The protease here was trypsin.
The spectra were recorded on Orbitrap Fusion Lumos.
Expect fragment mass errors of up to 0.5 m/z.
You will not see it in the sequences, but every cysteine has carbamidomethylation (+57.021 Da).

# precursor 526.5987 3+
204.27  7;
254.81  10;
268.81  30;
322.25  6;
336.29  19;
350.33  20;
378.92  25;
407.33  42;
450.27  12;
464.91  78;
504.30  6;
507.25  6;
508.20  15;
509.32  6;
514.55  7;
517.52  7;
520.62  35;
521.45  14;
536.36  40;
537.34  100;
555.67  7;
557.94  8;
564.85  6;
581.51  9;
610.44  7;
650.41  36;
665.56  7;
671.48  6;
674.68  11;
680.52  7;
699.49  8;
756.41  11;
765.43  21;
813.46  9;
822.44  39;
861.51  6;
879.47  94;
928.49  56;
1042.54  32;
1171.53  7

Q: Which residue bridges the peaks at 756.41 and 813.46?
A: Spacing 57.05 -> glycine (G), residue mass 57.02.

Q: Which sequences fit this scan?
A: RLHEYGGDISQFR, probability 99%

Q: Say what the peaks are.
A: 322.25 = y2+ | 450.27 = y3+ | 537.34 = y4+ | 650.41 = y5+ | 765.43 = y6+ | 822.44 = y7+ | 879.47 = y8+ | 1042.54 = y9+ | 1171.53 = y10+ | 204.27 = b3++ | 536.36 = b4+ | 268.81 = b4++ | 699.49 = b5+ | 350.33 = b5++ | 756.41 = b6+ | 378.92 = b6++ | 813.46 = b7+ | 928.49 = b8+ | 464.91 = b8++ | 564.85 = b10++ | 861.51 = y8-H2O+ | 671.48 = a5+ | 407.33 = b3+ or b7++ | 520.62 = p-H2O+++

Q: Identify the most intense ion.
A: The ion y4+ gives the peak at m/z 537.34; it corresponds to the last 4 residues (SQFR), charge 1+.

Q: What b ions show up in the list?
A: b3, b4, b5, b6, b7, b8 and b10.

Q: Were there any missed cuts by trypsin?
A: After R1; 1 in total.